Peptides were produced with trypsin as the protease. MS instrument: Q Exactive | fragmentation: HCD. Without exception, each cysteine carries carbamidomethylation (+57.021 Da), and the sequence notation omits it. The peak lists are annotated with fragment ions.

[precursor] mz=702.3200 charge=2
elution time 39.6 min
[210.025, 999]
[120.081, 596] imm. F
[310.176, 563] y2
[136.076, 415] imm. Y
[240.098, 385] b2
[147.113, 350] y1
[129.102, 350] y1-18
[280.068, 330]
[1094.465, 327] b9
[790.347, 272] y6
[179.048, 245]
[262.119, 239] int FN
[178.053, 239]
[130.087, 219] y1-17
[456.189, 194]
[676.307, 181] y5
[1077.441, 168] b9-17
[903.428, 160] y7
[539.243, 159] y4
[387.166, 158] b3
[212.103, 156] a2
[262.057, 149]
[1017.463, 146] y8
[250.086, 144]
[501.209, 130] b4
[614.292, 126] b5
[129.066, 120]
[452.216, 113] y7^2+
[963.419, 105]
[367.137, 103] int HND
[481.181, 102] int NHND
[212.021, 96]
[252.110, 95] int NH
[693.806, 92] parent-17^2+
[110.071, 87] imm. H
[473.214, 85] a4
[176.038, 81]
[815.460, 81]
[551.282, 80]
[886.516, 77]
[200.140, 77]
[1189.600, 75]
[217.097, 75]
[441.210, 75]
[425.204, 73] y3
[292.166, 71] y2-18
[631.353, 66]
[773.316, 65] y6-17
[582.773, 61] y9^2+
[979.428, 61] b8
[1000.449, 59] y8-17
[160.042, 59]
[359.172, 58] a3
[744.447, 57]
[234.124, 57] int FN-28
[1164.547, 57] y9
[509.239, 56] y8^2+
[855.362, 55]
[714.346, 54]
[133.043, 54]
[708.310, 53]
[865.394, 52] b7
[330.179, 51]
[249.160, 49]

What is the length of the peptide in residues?
11 residues long.

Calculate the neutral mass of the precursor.
1402.625 Da [(m/z − 1.00728) × 2].

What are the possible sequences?
(pyro)-QQFNLNHNDYK (99%)

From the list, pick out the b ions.
b2, b3, b4, b5, b7, b8 and b9.

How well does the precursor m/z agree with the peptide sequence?
The expected m/z is 702.3206, making the error -0.8 ppm.

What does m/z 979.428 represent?
That peak, m/z 979.428, is b8: the first 8 residues (QQFNLNHN), charge 1+.

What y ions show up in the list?
y1, y2, y3, y4, y5, y6, y7, y8 and y9.